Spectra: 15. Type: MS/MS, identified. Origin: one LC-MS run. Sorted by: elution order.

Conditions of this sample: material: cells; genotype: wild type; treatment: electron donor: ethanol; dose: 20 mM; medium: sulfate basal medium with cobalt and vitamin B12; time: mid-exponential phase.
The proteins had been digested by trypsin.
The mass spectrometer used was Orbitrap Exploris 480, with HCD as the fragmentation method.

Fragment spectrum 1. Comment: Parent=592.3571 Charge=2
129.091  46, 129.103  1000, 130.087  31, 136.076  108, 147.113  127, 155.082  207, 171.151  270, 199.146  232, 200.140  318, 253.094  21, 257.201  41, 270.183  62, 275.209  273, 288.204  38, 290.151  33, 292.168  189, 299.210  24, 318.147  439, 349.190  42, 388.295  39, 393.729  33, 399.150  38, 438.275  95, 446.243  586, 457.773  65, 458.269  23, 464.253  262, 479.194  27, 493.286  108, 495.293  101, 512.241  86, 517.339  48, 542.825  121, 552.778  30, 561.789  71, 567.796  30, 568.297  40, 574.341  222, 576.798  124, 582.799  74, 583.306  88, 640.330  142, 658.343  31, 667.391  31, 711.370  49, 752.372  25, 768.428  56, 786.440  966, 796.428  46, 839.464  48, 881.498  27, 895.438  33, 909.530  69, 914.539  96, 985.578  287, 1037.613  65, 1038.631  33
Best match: VVAKPGDELKK - confident, 99%
Elemental formula: C53H94N14O16
Precursor error: +2.0 ppm
Bonds covered: 8 of 10
Assignments:
- 129.103: y1-H2O
- 130.087: y1-NH3
- 147.113: y1
- 155.082: int. PG
- 171.151: a2
- 199.146: b2
- 200.140: int. AK
- 257.201: y2-H2O
- 270.183: b3
- 275.209: y2
- 299.210: int. VAK
- 388.295: y3
- 393.729: y7²⁺
- 457.773: y8²⁺
- 493.286: y9²⁺
- 512.241: int. PGDEL
- 517.339: y4
- 542.825: y10²⁺
- 667.391: b7
- 768.428: y7-H2O
- 786.440: y7
- 796.428: b8
- 914.539: y8
- 985.578: y9
- 1037.613: b10

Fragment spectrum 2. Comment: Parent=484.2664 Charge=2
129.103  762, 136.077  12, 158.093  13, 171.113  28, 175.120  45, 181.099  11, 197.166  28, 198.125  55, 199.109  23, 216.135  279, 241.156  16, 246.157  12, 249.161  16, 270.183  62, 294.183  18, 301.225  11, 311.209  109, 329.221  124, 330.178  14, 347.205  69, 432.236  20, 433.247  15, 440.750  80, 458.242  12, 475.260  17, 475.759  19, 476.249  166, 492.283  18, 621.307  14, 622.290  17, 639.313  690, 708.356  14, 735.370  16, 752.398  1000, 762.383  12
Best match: SKLYETAR - confident, 99%
Elemental formula: C42H70N12O14
Precursor error: +5.0 ppm
Bonds covered: 7 of 7
Assignments:
- 136.077: immonium Y
- 158.093: y1-NH3
- 175.120: y1
- 198.125: b2-H2O
- 199.109: b2-NH3
- 216.135: b2
- 246.157: y2
- 301.225: a3
- 311.209: b3-H2O
- 329.221: b3
- 330.178: y3-NH3
- 347.205: y3
- 432.236: y7-NH3²⁺
- 440.750: y7²⁺
- 458.242: y4-H2O
- 475.260: parent-H2O²⁺
- 475.759: parent-H2O²⁺ 13C
- 476.249: y4
- 492.283: b4
- 621.307: y5-H2O
- 622.290: y5-NH3
- 639.313: y5
- 735.370: y6-NH3
- 752.398: y6

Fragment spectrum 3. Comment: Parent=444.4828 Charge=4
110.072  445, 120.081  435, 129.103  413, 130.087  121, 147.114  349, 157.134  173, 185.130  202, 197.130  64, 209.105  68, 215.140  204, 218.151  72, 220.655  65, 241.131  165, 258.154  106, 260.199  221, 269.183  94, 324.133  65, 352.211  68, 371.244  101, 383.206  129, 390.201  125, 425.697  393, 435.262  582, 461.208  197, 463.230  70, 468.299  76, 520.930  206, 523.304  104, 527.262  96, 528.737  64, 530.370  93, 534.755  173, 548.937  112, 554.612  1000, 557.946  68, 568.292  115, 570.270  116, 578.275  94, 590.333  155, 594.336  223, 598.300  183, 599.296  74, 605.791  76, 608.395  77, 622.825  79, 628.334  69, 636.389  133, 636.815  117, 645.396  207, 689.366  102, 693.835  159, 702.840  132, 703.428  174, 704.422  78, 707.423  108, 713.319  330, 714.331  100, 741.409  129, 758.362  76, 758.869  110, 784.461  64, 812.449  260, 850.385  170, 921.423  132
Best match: LTRPPAAFAHDAHNEK - confident, 99%
Elemental formula: C78H119N25O23
Precursor error: +6.2 ppm
Bonds covered: 14 of 15
Assignments:
- 110.072: immonium H
- 120.081: immonium F
- 129.103: y1-H2O
- 130.087: y1-NH3
- 147.114: y1
- 197.130: b2-H2O
- 209.105: int. AH
- 215.140: b2
- 324.133: int. AHD
- 371.244: b3
- 390.201: y3
- 425.697: y7²⁺
- 461.208: y8²⁺
- 468.299: b4
- 520.930: y14³⁺
- 527.262: y4
- 534.755: y9²⁺
- 554.612: y15³⁺
- 570.270: y10²⁺
- 598.300: y5
- 605.791: y11²⁺
- 608.395: a6
- 636.389: b6
- 693.835: y13-H2O²⁺
- 702.840: y13²⁺
- 707.423: b7
- 713.319: y6
- 850.385: y7
- 921.423: y8

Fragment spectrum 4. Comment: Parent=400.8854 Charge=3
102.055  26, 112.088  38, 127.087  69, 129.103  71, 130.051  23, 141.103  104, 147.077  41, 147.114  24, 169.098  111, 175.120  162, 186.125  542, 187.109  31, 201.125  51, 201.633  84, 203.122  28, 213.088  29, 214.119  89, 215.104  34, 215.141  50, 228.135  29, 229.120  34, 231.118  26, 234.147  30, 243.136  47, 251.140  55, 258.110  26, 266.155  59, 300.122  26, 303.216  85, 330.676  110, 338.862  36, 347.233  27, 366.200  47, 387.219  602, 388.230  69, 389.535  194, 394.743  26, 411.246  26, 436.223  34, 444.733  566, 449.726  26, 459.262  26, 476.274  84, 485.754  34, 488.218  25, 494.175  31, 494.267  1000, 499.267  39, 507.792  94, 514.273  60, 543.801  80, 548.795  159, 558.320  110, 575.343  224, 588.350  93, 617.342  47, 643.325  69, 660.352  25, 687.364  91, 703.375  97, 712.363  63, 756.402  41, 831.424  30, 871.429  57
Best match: NVVDLEEARR - confident, 99%
Elemental formula: C49H85N17O18
Precursor error: +7.1 ppm
Bonds covered: 8 of 9
Assignments:
- 102.055: immonium E
- 112.088: immonium R-NH3
- 175.120: y1
- 186.125: a2
- 187.109: int. VD-CO
- 201.125: int. DL-CO
- 201.633: y3²⁺
- 214.119: b2
- 215.104: int. VD
- 215.141: int. LE-CO
- 229.120: int. DL
- 243.136: int. LE
- 266.155: y4²⁺
- 330.676: y5²⁺
- 387.219: y6²⁺
- 436.223: y7-NH3²⁺
- 444.733: y7²⁺
- 485.754: y8-NH3²⁺
- 494.267: y8²⁺
- 514.273: y4-NH3
- 543.801: y9²⁺
- 643.325: y5-NH3
- 660.352: y5
- 756.402: y6-NH3
- 871.429: y7-NH3
Another precursor seems to contribute: GGIVEISK (2+), giving y1 147.114, b3 228.135, y2 234.147, y3 347.233, y4 476.274, y5 575.343

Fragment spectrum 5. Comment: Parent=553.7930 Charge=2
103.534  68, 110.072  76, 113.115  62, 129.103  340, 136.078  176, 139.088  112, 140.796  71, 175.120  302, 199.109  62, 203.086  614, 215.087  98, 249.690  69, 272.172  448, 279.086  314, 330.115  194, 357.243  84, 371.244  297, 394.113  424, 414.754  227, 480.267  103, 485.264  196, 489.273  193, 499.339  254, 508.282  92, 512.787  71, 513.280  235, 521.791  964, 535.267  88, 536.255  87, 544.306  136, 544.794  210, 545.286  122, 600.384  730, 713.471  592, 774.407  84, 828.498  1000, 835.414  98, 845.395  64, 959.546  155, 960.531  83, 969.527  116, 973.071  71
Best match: M[+15.9949]MDITKVPR - probable, 95%
Elemental formula: C46H83N13O14S2
Precursor error: +8.2 ppm
Bonds covered: 8 of 8
Assignments:
- 175.120: y1
- 215.087: b2-CH4SO
- 272.172: y2
- 279.086: b2
- 330.115: b3-CH4SO
- 357.243: y6²⁺
- 371.244: y3
- 394.113: b3
- 414.754: y7²⁺
- 480.267: y8²⁺
- 499.339: y4
- 521.791: parent-CH4SO²⁺
- 544.794: parent-H2O²⁺
- 545.286: parent-NH3²⁺
- 600.384: y5
- 713.471: y6
- 828.498: y7
- 835.414: b7
- 959.546: y8

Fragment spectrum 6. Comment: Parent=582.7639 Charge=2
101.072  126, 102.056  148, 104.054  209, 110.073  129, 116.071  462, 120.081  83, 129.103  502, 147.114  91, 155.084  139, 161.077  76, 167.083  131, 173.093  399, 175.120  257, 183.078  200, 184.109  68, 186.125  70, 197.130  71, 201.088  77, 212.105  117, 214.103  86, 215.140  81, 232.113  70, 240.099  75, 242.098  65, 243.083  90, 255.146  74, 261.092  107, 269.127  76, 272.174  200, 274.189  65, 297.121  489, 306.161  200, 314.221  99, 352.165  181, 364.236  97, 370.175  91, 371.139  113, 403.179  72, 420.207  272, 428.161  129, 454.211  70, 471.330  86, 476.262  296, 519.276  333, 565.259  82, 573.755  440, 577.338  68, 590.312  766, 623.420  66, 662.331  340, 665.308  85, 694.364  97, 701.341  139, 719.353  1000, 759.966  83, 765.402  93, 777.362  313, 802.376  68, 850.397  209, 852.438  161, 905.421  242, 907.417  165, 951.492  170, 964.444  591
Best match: EAGGMEAVNMR - confident, 99%
Elemental formula: C45H77N15O17S2
Precursor error: +5.9 ppm
Bonds covered: 9 of 10
Assignments:
- 102.056: a1
- 104.054: immonium M
- 173.093: a2
- 175.120: y1
- 183.078: b2-H2O
- 201.088: b2
- 240.099: b3-H2O
- 243.083: int. ME-H2O
- 261.092: int. ME
- 297.121: b4-H2O
- 306.161: y2
- 403.179: y3-NH3
- 420.207: y3
- 428.161: b5-H2O
- 454.211: y8²⁺
- 519.276: y4
- 573.755: parent-H2O²⁺
- 590.312: y5
- 701.341: y6-H2O
- 719.353: y6
- 850.397: y7
- 907.417: y8
- 964.444: y9
Another precursor seems to contribute: QMQDGEGFPR (2+), giving y2 272.174, y4 476.262, y6 662.331, y7 777.362, y8 905.421

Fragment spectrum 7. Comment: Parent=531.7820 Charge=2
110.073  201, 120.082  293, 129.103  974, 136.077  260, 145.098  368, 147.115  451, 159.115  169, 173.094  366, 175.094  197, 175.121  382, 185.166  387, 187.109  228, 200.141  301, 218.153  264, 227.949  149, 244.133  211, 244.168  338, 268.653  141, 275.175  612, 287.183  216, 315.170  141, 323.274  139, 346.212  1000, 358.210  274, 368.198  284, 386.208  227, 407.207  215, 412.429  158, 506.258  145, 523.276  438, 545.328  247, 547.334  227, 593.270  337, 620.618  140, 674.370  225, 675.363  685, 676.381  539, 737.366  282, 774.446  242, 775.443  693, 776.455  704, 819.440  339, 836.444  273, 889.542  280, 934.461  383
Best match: KDILADMEK - probable, 90%
Elemental formula: C45H79N11O16S
Precursor error: +6.3 ppm
Bonds covered: 5 of 8
Assignments:
- 129.103: y1-H2O
- 147.115: y1
- 244.133: b2
- 407.207: y3
- 523.276: parent-NH3²⁺
- 593.270: y5
- 819.440: y7
- 934.461: y8

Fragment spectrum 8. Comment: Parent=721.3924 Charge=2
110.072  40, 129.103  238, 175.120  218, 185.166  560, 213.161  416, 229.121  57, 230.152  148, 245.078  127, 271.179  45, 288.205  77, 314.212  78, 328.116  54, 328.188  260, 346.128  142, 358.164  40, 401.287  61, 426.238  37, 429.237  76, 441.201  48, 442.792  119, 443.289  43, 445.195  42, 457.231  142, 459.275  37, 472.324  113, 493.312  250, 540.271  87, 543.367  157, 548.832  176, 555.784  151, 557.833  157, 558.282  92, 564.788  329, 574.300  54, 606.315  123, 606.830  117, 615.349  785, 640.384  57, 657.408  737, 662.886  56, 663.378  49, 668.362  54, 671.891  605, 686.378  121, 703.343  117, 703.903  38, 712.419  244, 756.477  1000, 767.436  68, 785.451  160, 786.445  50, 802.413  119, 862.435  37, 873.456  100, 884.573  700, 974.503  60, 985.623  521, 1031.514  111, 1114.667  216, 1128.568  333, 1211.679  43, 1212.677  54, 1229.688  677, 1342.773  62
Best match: VLTPGTAVEDGNLR - confident, 99%
Elemental formula: C61H104N18O22
Precursor error: +9.0 ppm
Bonds covered: 11 of 13
Assignments:
- 175.120: y1
- 185.166: a2
- 213.161: b2
- 271.179: y2-NH3
- 288.205: y2
- 314.212: b3
- 426.238: int. PGTAV
- 459.275: y4
- 555.784: y11-H2O²⁺
- 564.788: y11²⁺
- 574.300: y5
- 606.315: y12-H2O²⁺
- 640.384: b7
- 703.343: y6
- 802.413: y7
- 873.456: y8
- 974.503: y9
- 1031.514: y10
- 1128.568: y11
Another precursor seems to contribute: VLDETKVNAALIR (2+), giving b3 328.188, y3 401.287, b4 457.231, y4 472.324, y5 543.367, b5 558.282, y6 657.408, b6 686.378, y7 756.477, b7 785.451, y8 884.573, y9 985.623, y10 1114.667, y11 1229.688, y12 1342.773

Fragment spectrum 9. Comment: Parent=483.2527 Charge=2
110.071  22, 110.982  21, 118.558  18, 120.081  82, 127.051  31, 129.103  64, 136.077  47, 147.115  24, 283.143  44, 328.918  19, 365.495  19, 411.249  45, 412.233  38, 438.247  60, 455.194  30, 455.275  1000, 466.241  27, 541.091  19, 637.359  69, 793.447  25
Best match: GDGVFETLK - probable, 90%
Elemental formula: C43H68N10O15
Precursor error: +4.4 ppm
Bonds covered: 3 of 8
Assignments:
- 120.081: immonium F
- 129.103: y1-H2O
- 147.115: y1
- 637.359: y5
- 793.447: y7

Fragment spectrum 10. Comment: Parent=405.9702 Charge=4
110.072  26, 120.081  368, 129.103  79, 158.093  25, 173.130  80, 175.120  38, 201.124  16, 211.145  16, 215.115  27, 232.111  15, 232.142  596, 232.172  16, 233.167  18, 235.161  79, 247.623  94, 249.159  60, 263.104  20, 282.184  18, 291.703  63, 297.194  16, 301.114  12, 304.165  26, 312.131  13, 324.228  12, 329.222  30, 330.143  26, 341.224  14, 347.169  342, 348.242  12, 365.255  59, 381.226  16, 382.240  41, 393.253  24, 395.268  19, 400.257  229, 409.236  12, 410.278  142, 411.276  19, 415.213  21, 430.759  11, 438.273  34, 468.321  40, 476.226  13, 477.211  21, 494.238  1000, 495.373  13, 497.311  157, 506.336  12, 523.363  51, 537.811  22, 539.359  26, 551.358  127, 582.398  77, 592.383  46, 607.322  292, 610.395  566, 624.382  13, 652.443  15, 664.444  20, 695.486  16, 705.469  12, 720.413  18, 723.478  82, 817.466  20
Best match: VGDAGFDVVHLNLHK - probable, 90%
Elemental formula: C73H113N21O21
Precursor error: +6.0 ppm
Bonds covered: 4 of 14
Assignments:
- 110.072: immonium H
- 120.081: immonium F
- 129.103: a2
- 381.226: y6²⁺
- 430.759: y7²⁺
- 537.811: y9²⁺
- 624.382: y5
Another precursor seems to contribute: SLKAPLIFDGR (3+), giving y1 175.120, b2 201.124, y2 232.142, y3 347.169, b4 400.257, y4 494.238, b5 497.311, y5 607.322, b6 610.395, b7 723.478

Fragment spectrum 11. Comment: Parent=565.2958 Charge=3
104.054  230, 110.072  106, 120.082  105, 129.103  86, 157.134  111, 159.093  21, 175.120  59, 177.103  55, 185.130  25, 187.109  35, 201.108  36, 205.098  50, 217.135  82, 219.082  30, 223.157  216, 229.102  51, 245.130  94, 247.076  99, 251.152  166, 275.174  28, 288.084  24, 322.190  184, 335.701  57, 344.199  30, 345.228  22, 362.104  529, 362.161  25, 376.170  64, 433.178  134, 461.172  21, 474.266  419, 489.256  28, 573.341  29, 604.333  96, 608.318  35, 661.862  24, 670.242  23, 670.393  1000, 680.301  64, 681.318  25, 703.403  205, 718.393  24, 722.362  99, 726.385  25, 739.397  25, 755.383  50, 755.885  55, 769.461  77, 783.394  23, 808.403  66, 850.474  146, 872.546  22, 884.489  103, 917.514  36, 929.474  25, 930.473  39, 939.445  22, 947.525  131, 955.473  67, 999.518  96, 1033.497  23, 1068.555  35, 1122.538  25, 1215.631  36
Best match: HLPMFLFKDQDFR - probable, 90%
Elemental formula: C80H116N20O19S
Precursor error: +12.3 ppm
Bonds covered: 8 of 12
Assignments:
- 104.054: immonium M
- 110.072: immonium H
- 120.082: immonium F
- 175.120: y1
- 223.157: a2
- 251.152: b2
- 322.190: y2
- 376.170: int. PMF
- 489.256: int. LPMF
- 608.318: y9²⁺
- 680.301: y5
- 722.362: y11²⁺
- 739.397: b6
- 808.403: y6
- 955.473: y7
- 1068.555: y8
- 1215.631: y9

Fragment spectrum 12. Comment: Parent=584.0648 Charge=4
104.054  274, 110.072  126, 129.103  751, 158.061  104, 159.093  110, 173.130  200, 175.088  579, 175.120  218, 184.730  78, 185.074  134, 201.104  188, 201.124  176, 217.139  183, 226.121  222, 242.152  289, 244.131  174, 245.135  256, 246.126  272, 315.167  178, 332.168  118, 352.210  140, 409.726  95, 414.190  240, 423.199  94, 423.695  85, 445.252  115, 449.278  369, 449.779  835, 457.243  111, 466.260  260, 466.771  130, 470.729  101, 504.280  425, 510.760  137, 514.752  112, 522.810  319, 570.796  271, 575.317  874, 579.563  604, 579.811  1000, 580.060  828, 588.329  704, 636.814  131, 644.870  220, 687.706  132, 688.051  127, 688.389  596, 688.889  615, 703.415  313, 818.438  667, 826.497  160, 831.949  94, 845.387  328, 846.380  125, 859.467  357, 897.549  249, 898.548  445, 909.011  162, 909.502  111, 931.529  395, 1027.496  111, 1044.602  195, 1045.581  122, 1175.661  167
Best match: W[+15.9949]ADKVGGDISIMLLDKASLER - confident, 99%
Elemental formula: C102H169N27O33S
Precursor error: +8.7 ppm
Bonds covered: 13 of 20
Assignments:
- 104.054: immonium M
- 159.093: immonium W
- 173.130: int. IS-CO
- 175.088: a1
- 175.120: y1
- 201.124: int. IS
- 217.139: int. IM-CO
- 244.131: y4-NH3²⁺
- 245.135: int. IM
- 246.126: a2
- 315.167: int. ADK
- 332.168: int. SIM
- 352.210: y6²⁺
- 409.726: y7²⁺
- 414.190: b8-H2O²⁺
- 423.199: b8²⁺
- 445.252: int. ISIM
- 466.260: y8²⁺
- 470.729: b9-H2O²⁺
- 504.280: y4
- 522.810: y9²⁺
- 570.796: b11-H2O²⁺
- 575.317: y5
- 579.563: parent-H2O⁴⁺
- 579.811: parent-NH3⁴⁺
- 580.060: parent-NH3⁴⁺ 13C
- 588.329: y10²⁺
- 636.814: b12-NH3²⁺
- 644.870: y11²⁺
- 688.389: y12²⁺
- 688.889: y12²⁺ 13C
- 703.415: y6
- 818.438: y7
- 845.387: b8
- 859.467: y16²⁺
- 909.011: y17²⁺
- 931.529: y8
- 1027.496: b10-H2O
- 1044.602: y9
- 1175.661: y10

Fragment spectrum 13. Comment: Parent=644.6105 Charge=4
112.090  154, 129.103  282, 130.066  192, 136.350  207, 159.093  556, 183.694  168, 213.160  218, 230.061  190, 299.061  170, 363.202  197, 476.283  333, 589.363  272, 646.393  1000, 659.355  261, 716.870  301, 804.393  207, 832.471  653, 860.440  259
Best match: MLTRPQLDKYADVLVWGLLTSR - probable, 90%
Elemental formula: C117H191N31O32S
Precursor error: +5.3 ppm
Bonds covered: 7 of 21
Assignments:
- 159.093: immonium W
- 213.160: int. VL
- 363.202: y3
- 476.283: y4
- 589.363: y5
- 646.393: y6
- 659.355: b11²⁺
- 716.870: b12²⁺
- 832.471: y7

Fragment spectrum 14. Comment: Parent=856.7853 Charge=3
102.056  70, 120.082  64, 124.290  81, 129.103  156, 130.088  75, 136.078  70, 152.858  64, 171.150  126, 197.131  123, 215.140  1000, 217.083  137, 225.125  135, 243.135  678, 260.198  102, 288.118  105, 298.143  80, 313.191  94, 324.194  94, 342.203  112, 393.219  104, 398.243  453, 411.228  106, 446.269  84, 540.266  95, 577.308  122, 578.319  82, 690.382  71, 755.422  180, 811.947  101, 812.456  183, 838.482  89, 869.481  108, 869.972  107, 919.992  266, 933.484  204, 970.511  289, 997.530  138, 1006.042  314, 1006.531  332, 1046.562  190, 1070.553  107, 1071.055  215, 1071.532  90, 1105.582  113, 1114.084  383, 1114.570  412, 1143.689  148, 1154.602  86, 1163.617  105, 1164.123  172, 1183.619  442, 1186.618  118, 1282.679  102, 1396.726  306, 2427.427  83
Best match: EIVSEATTDLINVHINEIMGELK - confident, 99%
Elemental formula: C111H186N28O39S
Precursor error: +7.3 ppm
Bonds covered: 18 of 22
Assignments:
- 102.056: a1
- 129.103: y1-H2O
- 130.088: y1-NH3
- 215.140: a2
- 217.083: int. SE
- 225.125: b2-H2O
- 243.135: b2
- 260.198: y2
- 288.118: int. SEA
- 324.194: b3-H2O
- 342.203: b3
- 411.228: b4-H2O
- 446.269: y4
- 540.266: b5-H2O
- 577.308: y5
- 690.382: y6
- 755.422: y13²⁺
- 811.947: y14²⁺
- 812.456: y14²⁺ 13C
- 869.481: y15²⁺
- 919.992: y16²⁺
- 933.484: y8
- 970.511: y17²⁺
- 997.530: y18-NH3²⁺
- 1006.042: y18²⁺
- 1046.562: y9
- 1070.553: y19²⁺
- 1071.055: y19²⁺ 13C
- 1114.084: y20²⁺
- 1154.602: b11-H2O
- 1163.617: y21²⁺
- 1164.123: y21²⁺ 13C
- 1183.619: y10
- 1282.679: y11
- 1396.726: y12

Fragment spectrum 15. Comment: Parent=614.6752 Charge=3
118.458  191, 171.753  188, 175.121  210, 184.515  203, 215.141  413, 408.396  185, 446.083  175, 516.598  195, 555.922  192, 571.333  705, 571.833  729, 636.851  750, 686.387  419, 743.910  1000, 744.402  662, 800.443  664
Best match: ELLDVMPLIMQDLRR - probable, 90%
Elemental formula: C80H140N22O23S2
Precursor error: +7.3 ppm
Bonds covered: 6 of 14
Assignments:
- 175.121: y1
- 215.141: a2
- 571.333: y9²⁺
- 571.833: y9²⁺ 13C
- 636.851: y10²⁺
- 686.387: y11²⁺
- 743.910: y12²⁺
- 800.443: y13²⁺